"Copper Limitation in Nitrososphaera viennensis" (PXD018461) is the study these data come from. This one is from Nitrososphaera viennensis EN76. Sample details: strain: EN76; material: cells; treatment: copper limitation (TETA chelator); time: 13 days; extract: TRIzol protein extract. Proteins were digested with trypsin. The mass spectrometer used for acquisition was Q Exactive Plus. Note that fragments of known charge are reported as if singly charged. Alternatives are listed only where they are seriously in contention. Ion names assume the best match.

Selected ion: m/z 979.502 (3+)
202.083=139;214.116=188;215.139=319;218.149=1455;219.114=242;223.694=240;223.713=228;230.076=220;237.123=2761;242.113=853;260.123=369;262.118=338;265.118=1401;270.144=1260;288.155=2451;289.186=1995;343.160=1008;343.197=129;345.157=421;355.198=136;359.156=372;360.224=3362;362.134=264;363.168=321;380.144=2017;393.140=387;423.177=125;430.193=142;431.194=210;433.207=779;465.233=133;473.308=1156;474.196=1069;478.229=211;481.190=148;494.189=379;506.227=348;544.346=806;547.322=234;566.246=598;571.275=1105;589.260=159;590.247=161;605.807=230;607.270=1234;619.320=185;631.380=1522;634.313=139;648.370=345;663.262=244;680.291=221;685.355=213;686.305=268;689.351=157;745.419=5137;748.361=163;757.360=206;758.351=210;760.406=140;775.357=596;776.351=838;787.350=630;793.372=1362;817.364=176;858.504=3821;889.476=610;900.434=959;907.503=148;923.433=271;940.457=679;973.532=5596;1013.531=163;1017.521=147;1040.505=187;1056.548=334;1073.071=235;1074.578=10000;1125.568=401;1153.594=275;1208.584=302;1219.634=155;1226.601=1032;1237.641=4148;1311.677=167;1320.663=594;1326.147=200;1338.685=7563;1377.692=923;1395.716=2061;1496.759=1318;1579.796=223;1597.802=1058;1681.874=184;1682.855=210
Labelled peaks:
ion	m/z
y(2)	218.149
y(3)	289.186
y(4)	360.224
y(5)	473.308
y(6)	544.346
y(7)	631.380
y(8)	745.419
y(9)	858.504
y(10)	973.532
y(11)	1074.578
y(12)	1237.641
y(12)++	619.320
y(13)	1338.685
y(14)	1395.716
y(15)	1496.759
y(16)	1597.802
b(3)	288.155
b(5)	566.246
b(6)	680.291
b(7)	793.372
b(10)	1125.568
b(11)	1226.601
y(4)-NH3	343.197
y(12)-H2O	1219.634
y(14)-H2O	1377.692
y(14)-H2O++	689.351
y(16)-H2O	1579.796
b(3)-H2O	270.144
b(4)-H2O	433.207
b(6)-NH3	663.262
b(7)-H2O	775.357
b(7)-NH3	776.351
b(11)-H2O	1208.584
internal NS	202.083
internal TL	215.139
internal DN	230.076
internal TY-CO	237.123
internal TTG-H2O	242.113
internal TTG	260.123
internal TY	265.118
internal DNI	343.160
internal TYD-H2O	362.134
internal TYD	380.144
internal YDN	393.140
internal DINS	430.193
internal TYTD	481.190
internal TYDN	494.189
internal YDNI	506.227
Match: SVTYDNIFKGTLTTGTYTDINSALAAAK 0.99
Modifications: none | Theoretical neutral mass: 2935.4815 Da | Backbone bonds with an ion: 21 of 27 | From protein: Flagellin (flaB3, A0A060HNS8) | Location: 116-143 | Organism: Nitrososphaera viennensis